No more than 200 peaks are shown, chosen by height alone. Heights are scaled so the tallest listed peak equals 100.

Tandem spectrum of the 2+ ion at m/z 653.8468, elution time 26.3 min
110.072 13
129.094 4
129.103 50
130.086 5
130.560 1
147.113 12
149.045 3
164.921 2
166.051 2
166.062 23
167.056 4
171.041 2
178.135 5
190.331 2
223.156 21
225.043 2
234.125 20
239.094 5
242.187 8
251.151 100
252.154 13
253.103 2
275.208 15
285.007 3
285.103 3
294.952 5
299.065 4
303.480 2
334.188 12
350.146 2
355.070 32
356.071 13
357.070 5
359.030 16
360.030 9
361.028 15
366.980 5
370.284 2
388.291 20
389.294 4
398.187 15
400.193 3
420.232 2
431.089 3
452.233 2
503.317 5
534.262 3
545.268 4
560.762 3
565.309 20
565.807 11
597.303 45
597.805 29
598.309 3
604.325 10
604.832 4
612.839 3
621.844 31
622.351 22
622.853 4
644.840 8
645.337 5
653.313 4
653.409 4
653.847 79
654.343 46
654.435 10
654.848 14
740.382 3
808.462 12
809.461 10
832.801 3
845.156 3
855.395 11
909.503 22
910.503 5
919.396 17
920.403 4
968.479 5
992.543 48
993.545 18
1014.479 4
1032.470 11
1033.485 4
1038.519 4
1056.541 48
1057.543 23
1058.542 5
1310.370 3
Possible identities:
* LHM(ox)TGTFDLKK (0.99)
Modified residues: oxidation on M3; Error: +3.0 ppm; Intensity explained: 69%; Cleavages seen: 8 of 10; Protein: Serpin A12 (SERPINA12, Q8IW75); Position in protein: 311-321; Organism: Homo sapiens; Observed mass: 1305.679 Da; Residues whose order the peaks leave open: G5-F7
Interpreted peaks:
147.113  y1
275.208  y2
388.291  y3
503.317  y4
808.462  y7
909.503  y8
1056.541  y9
597.303  y10++
251.151  b2
398.187  b3
919.396  b8
1032.470  b9
129.103  y1-H2O
130.086  y1-NH3
370.284  y3-H2O
992.543  y9-CH4SO
1038.519  y9-H2O
334.188  b3-CH4SO
855.395  b8-CH4SO
968.479  b9-CH4SO
1014.479  b9-H2O
223.156  a2
621.844  parent-CH4SO++
644.840  parent-H2O++
653.847  parent++
242.187  int LK
285.103  int HM(ox)
110.072  H immonium
252.154  b2 isotope
389.294  y3 isotope
597.805  y10++ isotope
598.309  y10++ 2nd isotope
622.351  parent-CH4SO++ isotope
622.853  parent-CH4SO++ 2nd isotope
645.337  parent-H2O++ isotope
809.461  y7 isotope
910.503  y8 isotope
920.403  b8 isotope
993.545  y9-CH4SO isotope
1057.543  y9 isotope
1058.542  y9 2nd isotope

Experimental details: Source organism: Homo sapiens. The enzyme used for digestion was trypsin. Frag. method: HCD.